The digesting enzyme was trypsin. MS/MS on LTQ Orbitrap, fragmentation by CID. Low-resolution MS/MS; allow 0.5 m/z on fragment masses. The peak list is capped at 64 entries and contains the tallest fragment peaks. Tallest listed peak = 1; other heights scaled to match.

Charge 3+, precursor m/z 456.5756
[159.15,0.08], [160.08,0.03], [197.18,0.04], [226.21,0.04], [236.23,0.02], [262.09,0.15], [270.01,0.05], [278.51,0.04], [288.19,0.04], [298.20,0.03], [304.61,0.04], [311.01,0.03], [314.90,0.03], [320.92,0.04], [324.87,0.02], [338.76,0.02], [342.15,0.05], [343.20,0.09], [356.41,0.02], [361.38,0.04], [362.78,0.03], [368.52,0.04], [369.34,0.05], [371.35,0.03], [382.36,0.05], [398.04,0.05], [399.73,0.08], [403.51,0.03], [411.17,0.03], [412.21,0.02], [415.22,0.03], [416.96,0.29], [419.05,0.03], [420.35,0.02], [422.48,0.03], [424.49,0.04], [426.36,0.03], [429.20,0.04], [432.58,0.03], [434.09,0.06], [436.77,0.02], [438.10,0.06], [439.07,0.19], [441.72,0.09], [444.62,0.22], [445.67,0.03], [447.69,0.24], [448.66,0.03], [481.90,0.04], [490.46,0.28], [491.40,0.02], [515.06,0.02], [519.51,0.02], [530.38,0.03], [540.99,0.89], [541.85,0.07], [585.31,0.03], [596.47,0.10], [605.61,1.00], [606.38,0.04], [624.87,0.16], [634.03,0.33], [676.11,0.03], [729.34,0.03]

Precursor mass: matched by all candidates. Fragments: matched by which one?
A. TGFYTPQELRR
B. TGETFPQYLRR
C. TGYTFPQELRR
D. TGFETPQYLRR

(B)
A count of matched b and y ions gives 5 for A, 10 for B, 5 for C and 7 for D.

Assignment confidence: 0.99
Explained peaks:
- b2, 159.15
- b3, 288.19
- y6²⁺, 416.96
- y3, 444.62
- y3 M+1, 445.67
- y7²⁺, 490.46
- y8²⁺, 540.99
- y9-H2O²⁺, 596.47
- y9²⁺, 605.61
- y10-H2O²⁺, 624.87
- y10²⁺, 634.03